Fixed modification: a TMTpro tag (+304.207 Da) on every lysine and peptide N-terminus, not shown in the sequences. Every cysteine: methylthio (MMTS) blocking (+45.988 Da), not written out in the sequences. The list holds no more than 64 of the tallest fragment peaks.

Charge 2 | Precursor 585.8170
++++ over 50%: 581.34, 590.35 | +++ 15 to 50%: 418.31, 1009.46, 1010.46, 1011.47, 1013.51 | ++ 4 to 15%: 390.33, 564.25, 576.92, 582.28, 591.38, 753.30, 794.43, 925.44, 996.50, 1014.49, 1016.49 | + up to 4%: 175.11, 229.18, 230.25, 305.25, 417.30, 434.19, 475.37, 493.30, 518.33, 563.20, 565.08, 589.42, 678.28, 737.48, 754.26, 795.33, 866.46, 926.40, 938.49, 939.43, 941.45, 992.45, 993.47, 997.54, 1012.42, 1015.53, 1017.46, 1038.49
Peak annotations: 175.11 y1; 581.34 y5; 753.30 y7; 418.31 b1; 475.37 b2; 590.35 b3; 737.48 b4; 794.43 b5; 925.44 b6; 996.50 b7; 564.25 y5-NH3; 390.33 a1; 576.92 prec-H2O²⁺; 582.28 y5 isotope; 591.38 b3 isotope; 754.26 y7 isotope; 795.33 b5 isotope; 926.40 b6 isotope; 997.54 b7 isotope
Putative peptide: IGDFGMAR
ID confidence: 99%
PTMs: only the fixed ones | Formula: C45[13C]7H84N12[15N]2O14S | Theoretical neutral mass: 1169.6188 Da | Bond coverage: 7 of 7 | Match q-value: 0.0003 | Order not fixed by the main ion series: none

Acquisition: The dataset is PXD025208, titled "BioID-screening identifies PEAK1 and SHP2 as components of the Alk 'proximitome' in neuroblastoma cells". The biological source of the sample is Homo sapiens. The sample: strain: neuroblastoma cell line expressing inducible ALK-BirA*; material: cells; extract: streptavidin pull-down of biotinylated proteins. The sample was digested using trypsin. Acquisition: CID on Orbitrap Fusion Lumos. Low-resolution MS/MS; allow 0.5 m/z on fragment masses.